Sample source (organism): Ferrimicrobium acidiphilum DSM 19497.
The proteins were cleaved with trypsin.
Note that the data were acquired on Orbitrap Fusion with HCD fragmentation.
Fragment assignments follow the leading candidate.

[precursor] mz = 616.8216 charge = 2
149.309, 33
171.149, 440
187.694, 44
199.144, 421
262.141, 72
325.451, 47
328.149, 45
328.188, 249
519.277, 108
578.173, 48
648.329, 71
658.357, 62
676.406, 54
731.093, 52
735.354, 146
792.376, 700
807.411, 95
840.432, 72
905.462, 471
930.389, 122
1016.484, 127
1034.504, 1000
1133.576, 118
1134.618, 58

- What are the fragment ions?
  {"1034.504": "y10", "792.376": "y8", "905.462": "y9", "171.149": "a2", "199.144": "b2", "328.188": "b3", "735.354": "y7", "1016.484": "y10-H2O", "1133.576": "y11", "519.277": "y5", "262.141": "y2", "648.329": "y6"}

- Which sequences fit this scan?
  * VVELGSQ[+0.9840]GSIDK: 0.98

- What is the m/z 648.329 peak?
  That peak, m/z 648.329, is y6: the last 6 residues (QGSIDK), charge 1+.

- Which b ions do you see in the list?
  b2 and b3.